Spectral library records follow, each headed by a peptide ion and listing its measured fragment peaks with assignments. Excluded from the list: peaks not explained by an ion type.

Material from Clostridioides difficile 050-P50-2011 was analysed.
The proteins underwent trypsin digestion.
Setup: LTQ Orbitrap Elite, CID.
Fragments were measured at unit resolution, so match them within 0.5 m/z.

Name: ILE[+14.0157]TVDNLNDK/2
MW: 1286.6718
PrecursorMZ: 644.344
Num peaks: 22
199.13 8 a2
227.09 18 b2
370.30 24 b3
371.21 7 b3 iso1
376.22 15 y3
471.34 11 b4
531.35 57 y9^2
552.43 31 b5-H2O
553.31 12 b5-H2O iso1
570.30 23 b5
603.32 23 y5
635.22 100 parent-H2O^2
685.49 9 b6
718.38 96 y6
719.37 27 y6 iso1
817.44 41 y7
818.47 10 y7 iso1
918.45 82 y8
919.52 28 y8 iso1
1043.61 9 y9-H2O
1061.55 85 y9
1062.54 34 y9 iso1
Conf.: very likely, 90%

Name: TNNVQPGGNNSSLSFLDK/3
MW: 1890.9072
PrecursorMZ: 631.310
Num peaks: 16
429.22 7 b4
430.30 2 b4 iso1
522.50 3 y4
539.30 3 b5-H2O
540.27 9 b5-NH3
541.18 2 b5-NH3 iso1
557.32 25 b5
558.30 2 b5 iso1
609.44 5 y5
620.15 3 y12^2
659.64 17 y13-H2O^2
668.47 100 y13^2
722.48 3 y6
732.49 13 y14^2
768.56 2 b8
809.57 6 y7
Conf.: near certain, 99%